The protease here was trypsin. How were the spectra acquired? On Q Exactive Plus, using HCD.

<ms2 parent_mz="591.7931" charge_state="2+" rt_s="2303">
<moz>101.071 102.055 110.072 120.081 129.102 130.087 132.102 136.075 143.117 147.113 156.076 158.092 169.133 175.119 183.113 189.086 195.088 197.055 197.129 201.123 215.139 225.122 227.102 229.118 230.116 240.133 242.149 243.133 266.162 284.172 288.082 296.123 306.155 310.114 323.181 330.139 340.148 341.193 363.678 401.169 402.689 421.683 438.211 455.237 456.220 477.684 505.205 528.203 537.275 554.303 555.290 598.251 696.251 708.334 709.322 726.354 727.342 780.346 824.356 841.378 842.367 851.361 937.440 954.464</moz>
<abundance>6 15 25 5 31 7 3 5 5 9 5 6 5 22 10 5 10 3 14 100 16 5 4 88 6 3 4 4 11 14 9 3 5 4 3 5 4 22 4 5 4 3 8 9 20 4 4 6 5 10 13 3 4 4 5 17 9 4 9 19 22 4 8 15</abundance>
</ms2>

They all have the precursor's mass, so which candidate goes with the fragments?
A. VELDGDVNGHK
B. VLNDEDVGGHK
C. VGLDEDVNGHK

A, namely VELDGDVNGHK. The b and y ion matches total 10 for A, 3 for B and 5 for C.

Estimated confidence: 0.99
Ions assigned: 201.123 a2; 229.118 b2; 129.102 y1-18; 110.072 imm. H; 341.193 y3; 841.378 y8; 726.354 y7; 215.139 internal EL-28; 102.055 imm. E; 954.464 y9; 284.172 y2; 266.162 y2-18; 554.303 y5; 195.088 internal GH; 824.356 y8-17; 288.082 internal DGD; 147.113 y1; 455.237 y4; 438.211 y4-17; 937.440 y9-17; 130.087 y1-17; 537.275 y5-17; 401.169 internal LDGD; 225.122 internal EL-18; 709.322 y7-17; 243.133 internal EL; 363.678 y7(2+); 323.181 y3-18